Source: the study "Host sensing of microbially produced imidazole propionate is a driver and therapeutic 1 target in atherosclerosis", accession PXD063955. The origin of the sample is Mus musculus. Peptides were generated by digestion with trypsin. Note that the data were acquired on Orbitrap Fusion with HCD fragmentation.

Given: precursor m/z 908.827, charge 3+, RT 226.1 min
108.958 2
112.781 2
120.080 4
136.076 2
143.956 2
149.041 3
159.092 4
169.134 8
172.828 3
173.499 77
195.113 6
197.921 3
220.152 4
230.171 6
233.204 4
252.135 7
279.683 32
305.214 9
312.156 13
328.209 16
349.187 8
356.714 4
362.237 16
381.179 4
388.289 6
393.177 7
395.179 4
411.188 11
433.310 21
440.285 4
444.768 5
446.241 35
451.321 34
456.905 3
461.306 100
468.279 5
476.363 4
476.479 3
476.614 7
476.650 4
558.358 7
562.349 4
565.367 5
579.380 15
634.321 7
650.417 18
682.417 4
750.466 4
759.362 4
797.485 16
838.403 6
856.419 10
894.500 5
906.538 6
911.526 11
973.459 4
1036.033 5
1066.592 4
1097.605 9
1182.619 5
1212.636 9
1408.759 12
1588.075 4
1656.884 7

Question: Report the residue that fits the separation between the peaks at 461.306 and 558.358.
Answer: The step is 97.052; proline (P) has residue mass 97.053 and matches it.

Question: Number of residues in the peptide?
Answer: Number of residues: 20.

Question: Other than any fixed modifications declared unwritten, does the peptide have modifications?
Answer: Yes: a TMTpro tag on the N-terminus and a TMTpro tag on K20.

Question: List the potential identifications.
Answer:
  [TMTpro]-GVPPPPGPPSEPVDWNFAQK[TMTpro] (99%)

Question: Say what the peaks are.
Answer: F immonium (120.080), W immonium (159.092), int PP (195.113), int PPG (252.135), whole tag (305.214), int PVD (312.156), int PPPG (349.187), b1 (362.237), int PPSE (411.188), a2 (433.310), int PPPPG (446.241), y1 (451.321), b2 (461.306), b3 (558.358), y2-NH3 (562.349), y2 (579.380), y3 (650.417), y4 (797.485), y5-NH3 (894.500), b7 (906.538), y5 (911.526), y6 (1097.605), y7 (1212.636), y9 (1408.759)

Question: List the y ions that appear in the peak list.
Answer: y1, y2, y3, y4, y5, y6, y7 and y9.

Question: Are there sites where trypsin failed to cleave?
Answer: Zero missed sites.

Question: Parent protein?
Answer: Kinesin-like protein KIF1C (Kif1c, O35071), residues 610 to 629.

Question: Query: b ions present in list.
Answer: b1, b2, b3 and b7.